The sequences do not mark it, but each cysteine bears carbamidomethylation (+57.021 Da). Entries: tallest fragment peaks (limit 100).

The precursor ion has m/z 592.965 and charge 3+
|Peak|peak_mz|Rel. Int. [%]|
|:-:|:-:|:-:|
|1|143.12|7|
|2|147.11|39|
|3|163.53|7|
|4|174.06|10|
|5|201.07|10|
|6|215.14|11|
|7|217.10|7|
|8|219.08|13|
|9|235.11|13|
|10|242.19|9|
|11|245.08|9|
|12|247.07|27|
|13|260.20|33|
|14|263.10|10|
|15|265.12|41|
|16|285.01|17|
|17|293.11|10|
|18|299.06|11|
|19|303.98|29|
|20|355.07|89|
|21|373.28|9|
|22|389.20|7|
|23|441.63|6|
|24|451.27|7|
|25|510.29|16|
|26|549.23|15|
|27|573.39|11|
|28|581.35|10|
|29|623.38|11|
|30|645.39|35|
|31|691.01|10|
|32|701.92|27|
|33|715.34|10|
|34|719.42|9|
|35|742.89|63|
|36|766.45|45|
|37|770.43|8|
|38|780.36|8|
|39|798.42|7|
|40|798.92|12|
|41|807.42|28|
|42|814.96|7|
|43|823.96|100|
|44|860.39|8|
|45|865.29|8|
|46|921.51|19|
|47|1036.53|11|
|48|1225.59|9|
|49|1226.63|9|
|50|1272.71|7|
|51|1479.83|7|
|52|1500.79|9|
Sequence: YEGGRELSDFISYLK (confidence 99%)
PTMs: none
Chemical formula: C81H121N19O26
Calculated mass: 1775.8730 Da
Source protein: Protein disulfide-isomerase A3 (PDIA3, P38657)
Species: Bos taurus
Neutral mass: 1775.873 Da
Residues the ladder does not order: G3-F10, S12-Y13
Matched peaks: 147.11 [y1] | 242.19 [y2-H2O] | 260.20 [y2] | 265.12 [a2] | 293.11 [b2] | 510.29 [y4] | 623.38 [y5] | 742.89 [y13^2+] | 798.42 [y14-H2O^2+] | 798.92 [y14-H2O^2+ isotope] | 807.42 [y14^2+]

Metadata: The analysed material came from Bos taurus. Conditions of this sample: material: hypothalamic arcuate nucleus. The peptides come from proteins digested with trypsin. Spectra were recorded on Q Exactive HF using HCD fragmentation.